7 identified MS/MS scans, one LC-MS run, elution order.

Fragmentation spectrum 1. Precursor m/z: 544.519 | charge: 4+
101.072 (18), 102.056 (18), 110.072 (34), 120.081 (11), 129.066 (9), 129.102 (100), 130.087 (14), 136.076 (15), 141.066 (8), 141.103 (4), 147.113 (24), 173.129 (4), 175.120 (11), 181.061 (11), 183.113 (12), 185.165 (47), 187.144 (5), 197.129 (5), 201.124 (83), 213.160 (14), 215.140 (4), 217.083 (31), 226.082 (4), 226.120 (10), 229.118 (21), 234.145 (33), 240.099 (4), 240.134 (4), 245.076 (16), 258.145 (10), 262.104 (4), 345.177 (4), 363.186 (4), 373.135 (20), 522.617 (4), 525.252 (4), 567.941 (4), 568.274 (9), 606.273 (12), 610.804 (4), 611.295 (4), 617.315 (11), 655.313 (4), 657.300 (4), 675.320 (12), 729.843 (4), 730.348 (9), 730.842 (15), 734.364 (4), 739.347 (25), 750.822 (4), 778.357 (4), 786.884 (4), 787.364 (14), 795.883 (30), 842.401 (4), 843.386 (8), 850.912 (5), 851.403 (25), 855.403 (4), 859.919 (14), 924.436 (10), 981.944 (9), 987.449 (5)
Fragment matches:
y1 +K: 147.113
y2 +S: 234.145
y3 +E: 363.186
y5 +NE: 606.273
y6 +K: 734.364
y10++: 610.804
y11++ +E: 675.320
y12++ +Q: 739.347
y13++ +I: 795.883
y14++ +Q: 859.919
y15++ +E: 924.436
y16++ +D: 981.944
b2 +VL: 213.160
y1-H2O: 129.102
y1-NH3: 130.087
y3-H2O: 345.177
y12-H2O++: 730.348
y12-NH3++: 730.842
y13-H2O++: 786.884
y13-NH3++: 787.364
y14-H2O++: 850.912
y14-NH3++: 851.403
a2: 185.165
int(DEQ): 373.135
immonium Q: 101.072
immonium E: 102.056
Ranked matches:
1) VLDEQIQERENSKNEESK 0.99
PTMs: none
Elemental formula: C88H147N27O37
Theoretical neutral mass: 2174.0451 Da

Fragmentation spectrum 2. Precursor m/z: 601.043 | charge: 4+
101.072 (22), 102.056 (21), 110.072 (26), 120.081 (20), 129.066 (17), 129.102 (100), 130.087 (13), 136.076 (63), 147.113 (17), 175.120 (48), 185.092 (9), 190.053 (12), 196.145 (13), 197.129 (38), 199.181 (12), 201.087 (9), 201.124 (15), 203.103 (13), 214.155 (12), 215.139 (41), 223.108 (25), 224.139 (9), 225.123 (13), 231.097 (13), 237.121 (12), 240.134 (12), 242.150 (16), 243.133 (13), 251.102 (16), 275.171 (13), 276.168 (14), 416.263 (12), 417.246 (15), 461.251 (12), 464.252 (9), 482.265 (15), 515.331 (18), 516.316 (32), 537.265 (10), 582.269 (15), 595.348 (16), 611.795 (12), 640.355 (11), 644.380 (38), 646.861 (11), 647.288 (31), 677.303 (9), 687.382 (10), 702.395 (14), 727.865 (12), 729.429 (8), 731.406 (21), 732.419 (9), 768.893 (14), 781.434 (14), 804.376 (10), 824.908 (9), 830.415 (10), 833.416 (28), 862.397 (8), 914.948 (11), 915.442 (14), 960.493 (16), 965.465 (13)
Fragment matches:
y1 +R: 175.120
y3 +QI: 416.263
y4 +V: 515.331
y5 +E: 644.380
y6 +S: 731.406
y10++: 646.861
y12++ +ED: 768.893
y13++ +E: 833.416
y14++ +Y: 914.948
y15++ +T: 965.465
b2 +QL: 242.150
y13-NH3++: 824.908
b2-H2O: 224.139
b2-NH3: 225.123
a1: 101.072
a2: 214.155
immonium E: 102.056
immonium Y: 136.076
y14++ M+1: 915.442
Ranked matches:
1) QLTETYEEDRKNYSEVQIR 0.90
PTMs: none
Elemental formula: C102H161N29O38
Theoretical neutral mass: 2400.1557 Da

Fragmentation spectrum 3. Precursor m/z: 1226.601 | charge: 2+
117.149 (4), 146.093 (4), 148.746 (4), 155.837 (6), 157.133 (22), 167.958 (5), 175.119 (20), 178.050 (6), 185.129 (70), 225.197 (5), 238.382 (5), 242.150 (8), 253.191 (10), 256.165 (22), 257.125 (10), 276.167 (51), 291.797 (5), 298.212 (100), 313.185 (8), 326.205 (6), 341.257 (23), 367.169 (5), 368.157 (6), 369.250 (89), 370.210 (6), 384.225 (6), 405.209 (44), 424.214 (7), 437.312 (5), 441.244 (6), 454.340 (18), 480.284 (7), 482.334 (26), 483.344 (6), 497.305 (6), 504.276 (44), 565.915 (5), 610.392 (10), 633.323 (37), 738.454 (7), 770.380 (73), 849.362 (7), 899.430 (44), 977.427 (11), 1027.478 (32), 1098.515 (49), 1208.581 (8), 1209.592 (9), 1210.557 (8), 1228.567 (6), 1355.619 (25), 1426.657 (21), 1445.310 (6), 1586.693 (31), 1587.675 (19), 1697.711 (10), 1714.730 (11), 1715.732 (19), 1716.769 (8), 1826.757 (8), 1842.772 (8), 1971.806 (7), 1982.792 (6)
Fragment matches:
y1 +R: 175.119
y2 +T: 276.167
y3 +E: 405.209
y4 +V: 504.276
y5 +E: 633.323
y6 +H: 770.380
y7 +E: 899.430
y8 +Q: 1027.478
y9 +A: 1098.515
y11 +EQ: 1355.619
y12 +A: 1426.657
y13 +C(+57.02): 1586.693
y14 +Q: 1714.730
b2 +AL: 185.129
b3 +L: 298.212
b4 +A: 369.250
b5 +L: 482.334
b6 +Q: 610.392
b7 +Q: 738.454
y10-H2O: 1208.581
y14-NH3: 1697.711
y14-NH3++: 849.362
y16-NH3++: 977.427
b11-NH3: 1209.592
a2: 157.133
a4: 341.257
a5: 454.340
int(LQ): 242.150
int(QQ): 257.125
int(ALQ): 313.185
int(LQQ): 370.210
int(ALQQ): 441.244
y14 M+1: 1715.732
Ranked matches:
1) ALLALQQQC(+57.02)AEQAQEHEVETR 0.99
PTMs: carbamidomethylation on C9
Elemental formula: C101H166N32O37S
Theoretical neutral mass: 2451.1812 Da

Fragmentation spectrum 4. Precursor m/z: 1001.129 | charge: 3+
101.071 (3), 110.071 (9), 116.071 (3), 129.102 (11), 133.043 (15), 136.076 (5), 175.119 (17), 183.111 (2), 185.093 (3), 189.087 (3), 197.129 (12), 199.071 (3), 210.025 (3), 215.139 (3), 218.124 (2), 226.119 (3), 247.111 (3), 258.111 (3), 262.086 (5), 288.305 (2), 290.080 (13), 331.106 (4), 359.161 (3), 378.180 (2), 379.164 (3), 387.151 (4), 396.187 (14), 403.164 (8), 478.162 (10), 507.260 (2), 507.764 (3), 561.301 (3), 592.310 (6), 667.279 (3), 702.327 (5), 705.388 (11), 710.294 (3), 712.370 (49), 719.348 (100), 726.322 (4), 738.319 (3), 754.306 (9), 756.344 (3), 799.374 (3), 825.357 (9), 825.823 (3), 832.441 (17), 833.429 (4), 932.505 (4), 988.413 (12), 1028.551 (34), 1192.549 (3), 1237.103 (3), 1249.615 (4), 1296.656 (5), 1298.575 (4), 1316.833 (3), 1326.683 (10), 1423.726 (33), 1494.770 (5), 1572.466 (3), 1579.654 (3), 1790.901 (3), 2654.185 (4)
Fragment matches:
y1 +R: 175.119
y6: 719.348
y7 +I: 832.441
y9 +PV: 1028.551
y12 +PSN: 1326.683
y13 +P: 1423.726
y13++: 712.370
y14 +A: 1494.770
b2 +ST: 189.087
b4 +C(+57.02)E: 478.162
b6 +LY: 754.306
y6-NH3: 702.327
b3-H2O: 331.106
int(PS): 185.093
int(PV): 197.129
int(TC(+57.02)): 262.086
int(C(+57.02)E): 290.080
int(PPSN): 396.187
int(C(+57.02)EL): 403.164
int(PPSNPV): 592.310
immonium Q: 101.071
immonium H: 110.071
immonium C(cam): 133.043
immonium Y: 136.076
Ranked matches:
1) STC(+57.02)ELYSSQNEHAAPPSNPVIPGFQDR 0.90
PTMs: carbamidomethylation on C3
Elemental formula: C128H193N37O45S
Theoretical neutral mass: 3000.3672 Da

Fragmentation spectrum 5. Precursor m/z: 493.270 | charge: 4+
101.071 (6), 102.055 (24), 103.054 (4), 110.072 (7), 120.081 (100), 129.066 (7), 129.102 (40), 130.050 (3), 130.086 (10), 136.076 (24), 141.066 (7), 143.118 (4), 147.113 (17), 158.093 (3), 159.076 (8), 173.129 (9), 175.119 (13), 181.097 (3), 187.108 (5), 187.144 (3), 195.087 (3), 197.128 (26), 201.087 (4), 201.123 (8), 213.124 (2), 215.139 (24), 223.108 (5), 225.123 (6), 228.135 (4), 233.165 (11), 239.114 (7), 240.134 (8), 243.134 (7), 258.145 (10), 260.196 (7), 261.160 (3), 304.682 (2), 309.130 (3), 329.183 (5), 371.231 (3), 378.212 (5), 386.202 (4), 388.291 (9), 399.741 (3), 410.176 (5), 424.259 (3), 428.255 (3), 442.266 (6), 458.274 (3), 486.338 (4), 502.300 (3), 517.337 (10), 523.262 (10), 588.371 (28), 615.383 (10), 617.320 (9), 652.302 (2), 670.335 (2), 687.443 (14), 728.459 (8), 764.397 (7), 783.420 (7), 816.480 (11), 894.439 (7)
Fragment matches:
y1 +K: 147.113
y2 +L: 260.196
y3 +K: 388.291
y4 +E: 517.337
y5 +A: 588.371
y6 +V: 687.443
y7 +E: 816.480
b2 +EL: 243.134
y1-H2O: 129.102
y1-NH3: 130.086
y7-H2O++: 399.741
b2-H2O: 225.123
b8-H2O: 894.439
a1: 102.055
a2: 215.139
int(HG): 195.087
int(AE): 201.087
int(NL): 228.135
int(LF-CO): 233.165
int(TH): 239.114
int(EK-H2O): 240.134
int(EK): 258.145
int(LF): 261.160
int(HGN): 309.130
int(AEK): 329.183
int(EKL): 371.231
int(THGN): 410.176
int(AEKL): 442.266
immonium H: 110.072
immonium F: 120.081
Ranked matches:
1) ELFLTHGNLEEVAEKLK 0.99
PTMs: none
Elemental formula: C89H144N22O28
Theoretical neutral mass: 1969.0520 Da

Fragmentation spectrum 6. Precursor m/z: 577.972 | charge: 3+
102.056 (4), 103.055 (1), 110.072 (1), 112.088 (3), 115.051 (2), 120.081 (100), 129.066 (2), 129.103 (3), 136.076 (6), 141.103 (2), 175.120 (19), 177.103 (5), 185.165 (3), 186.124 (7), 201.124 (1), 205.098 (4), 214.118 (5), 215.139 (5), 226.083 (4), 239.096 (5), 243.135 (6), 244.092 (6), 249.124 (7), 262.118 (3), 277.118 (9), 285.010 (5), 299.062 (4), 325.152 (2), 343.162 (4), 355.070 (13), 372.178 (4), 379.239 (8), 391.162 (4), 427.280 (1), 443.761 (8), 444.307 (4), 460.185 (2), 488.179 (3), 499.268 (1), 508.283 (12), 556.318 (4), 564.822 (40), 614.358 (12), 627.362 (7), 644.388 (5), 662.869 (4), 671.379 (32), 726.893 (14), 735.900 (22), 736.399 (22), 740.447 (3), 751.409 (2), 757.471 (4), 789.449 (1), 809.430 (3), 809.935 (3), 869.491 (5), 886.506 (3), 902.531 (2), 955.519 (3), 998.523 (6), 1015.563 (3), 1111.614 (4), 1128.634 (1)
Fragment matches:
y1 +R: 175.120
y3 +LR: 444.307
y5 +AE: 644.388
y6 +I: 757.471
y6++: 379.239
y7 +E: 886.506
y7++: 443.761
y8 +E: 1015.563
y8++: 508.283
y9 +L: 1128.634
y9++: 564.822
y10++ +V: 614.358
y11++ +N: 671.379
y12++ +E: 735.900
y13++ +F: 809.430
b2 +GG: 115.051
b3 +F: 262.118
b4 +E: 391.162
y3-NH3: 427.280
y4-NH3: 556.318
y5-NH3: 627.362
y6-NH3: 740.447
y7-NH3: 869.491
y8-NH3: 998.523
y8-H2O++: 499.268
y9-NH3: 1111.614
y11-NH3++: 662.869
y12-H2O++: 726.893
b5-NH3: 488.179
int(GF-CO): 177.103
int(NV-CO): 186.124
int(GF): 205.098
int(NV): 214.118
int(LE-CO): 215.139
int(EN-H2O): 226.083
int(LE): 243.135
int(EN): 244.092
int(FE-CO): 249.124
int(FE): 277.118
int(ENV-H2O): 325.152
int(ENV): 343.162
int(LEE): 372.178
immonium E: 102.056
immonium R-NH3: 112.088
immonium F: 120.081
y12++ M+1: 736.399
y13++ M+1: 809.935
Ranked matches:
1) GGFENVLEEIAELRR 0.99
PTMs: none
Elemental formula: C75H122N22O25
Theoretical neutral mass: 1730.8951 Da

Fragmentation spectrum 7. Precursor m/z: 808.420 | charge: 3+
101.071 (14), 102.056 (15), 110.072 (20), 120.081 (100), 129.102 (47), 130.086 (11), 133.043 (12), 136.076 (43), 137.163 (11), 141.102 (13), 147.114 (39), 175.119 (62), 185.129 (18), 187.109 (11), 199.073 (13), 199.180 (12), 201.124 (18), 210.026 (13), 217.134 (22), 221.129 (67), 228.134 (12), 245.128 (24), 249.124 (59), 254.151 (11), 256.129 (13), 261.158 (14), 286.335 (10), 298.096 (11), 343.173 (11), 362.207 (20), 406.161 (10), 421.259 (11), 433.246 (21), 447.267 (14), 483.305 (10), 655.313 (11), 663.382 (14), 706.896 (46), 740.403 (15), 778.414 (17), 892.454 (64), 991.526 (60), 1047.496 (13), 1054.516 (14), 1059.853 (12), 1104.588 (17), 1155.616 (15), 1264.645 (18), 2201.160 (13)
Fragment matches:
y1 +R: 175.119
y3 +FV: 421.259
y5 +EL: 663.382
y6 +D: 778.414
y7 +N: 892.454
y8 +V: 991.526
y9 +I: 1104.588
y10 +C(+57.02): 1264.645
b2 +TF: 249.124
b3 +I: 362.207
b4 +A: 433.246
a2: 221.129
int(IA): 185.129
int(PAS): 256.129
int(FI): 261.158
immonium E: 102.056
immonium F: 120.081
immonium C(cam): 133.043
Ranked matches:
1) TFIAVPASNSGLC(+57.02)IVNDELFVR as its M+1 isotope 0.90
PTMs: carbamidomethylation on C13
Elemental formula: C108H172N28O33S
Theoretical neutral mass: 2421.2362 Da

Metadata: Origin (species): Homo sapiens. The sample: material: purified centrosomes; extract: centrosome fraction; method: nanoLC-MS/MS, Q Exactive. Proteins were proteolysed with trypsin. Fragmented using HCD.